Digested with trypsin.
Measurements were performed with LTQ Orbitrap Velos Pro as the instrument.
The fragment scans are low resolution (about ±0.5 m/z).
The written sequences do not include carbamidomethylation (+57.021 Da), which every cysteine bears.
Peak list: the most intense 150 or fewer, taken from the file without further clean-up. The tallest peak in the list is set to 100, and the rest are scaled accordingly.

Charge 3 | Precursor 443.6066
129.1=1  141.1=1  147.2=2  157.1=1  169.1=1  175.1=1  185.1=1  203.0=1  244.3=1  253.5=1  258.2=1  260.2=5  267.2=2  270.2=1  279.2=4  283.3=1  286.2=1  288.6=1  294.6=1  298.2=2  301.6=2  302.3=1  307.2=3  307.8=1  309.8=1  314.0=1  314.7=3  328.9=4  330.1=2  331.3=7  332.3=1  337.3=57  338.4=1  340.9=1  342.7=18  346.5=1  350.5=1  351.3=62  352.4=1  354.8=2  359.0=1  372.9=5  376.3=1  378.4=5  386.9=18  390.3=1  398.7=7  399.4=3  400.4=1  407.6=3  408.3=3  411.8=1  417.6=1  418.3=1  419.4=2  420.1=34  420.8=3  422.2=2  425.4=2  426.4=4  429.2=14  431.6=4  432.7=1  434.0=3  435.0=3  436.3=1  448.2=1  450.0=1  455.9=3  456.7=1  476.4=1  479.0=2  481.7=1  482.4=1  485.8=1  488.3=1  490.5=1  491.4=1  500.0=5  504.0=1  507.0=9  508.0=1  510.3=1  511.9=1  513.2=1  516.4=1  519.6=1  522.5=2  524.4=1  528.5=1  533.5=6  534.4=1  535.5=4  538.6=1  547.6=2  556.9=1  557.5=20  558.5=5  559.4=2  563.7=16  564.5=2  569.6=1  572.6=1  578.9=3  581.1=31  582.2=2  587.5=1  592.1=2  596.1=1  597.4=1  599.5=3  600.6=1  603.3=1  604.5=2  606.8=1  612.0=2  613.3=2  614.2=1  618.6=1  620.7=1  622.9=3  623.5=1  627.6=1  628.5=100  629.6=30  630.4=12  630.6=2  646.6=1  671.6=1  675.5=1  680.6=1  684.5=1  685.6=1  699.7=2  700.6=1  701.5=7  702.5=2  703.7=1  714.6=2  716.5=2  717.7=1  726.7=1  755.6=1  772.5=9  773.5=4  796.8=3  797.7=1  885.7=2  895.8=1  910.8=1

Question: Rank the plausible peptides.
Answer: {"APLHNPAAIIAIK": 0.99}

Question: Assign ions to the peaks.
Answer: 260.2 -> y2; 331.3 -> y3; 557.5 -> y5; 628.5 -> y6; 796.8 -> y8; 455.9 -> y9^2+; 581.1 -> y11^2+; 420.1 -> y12^3+; 533.5 -> b5; 267.2 -> b5^2+; 701.5 -> b7; 351.3 -> b7^2+; 772.5 -> b8; 386.9 -> b8^2+; 500.0 -> b10^2+; 535.5 -> b11^2+; 426.4 -> y4-H2O; 534.4 -> b5 isotope; 558.5 -> y5 isotope; 702.5 -> b7 isotope; 773.5 -> b8 isotope; 797.7 -> y8 isotope

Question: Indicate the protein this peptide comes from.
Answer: Acetate kinase (ackA, Q6MTX5, Mycoplasma mycoides), residues 115 to 127.

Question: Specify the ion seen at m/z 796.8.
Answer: That's y8 at m/z 796.8, in other words the last 8 residues (PAAIIAIK), charge 1+.

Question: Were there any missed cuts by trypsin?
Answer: None.

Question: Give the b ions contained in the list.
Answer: b5, b7, b8, b10 and b11.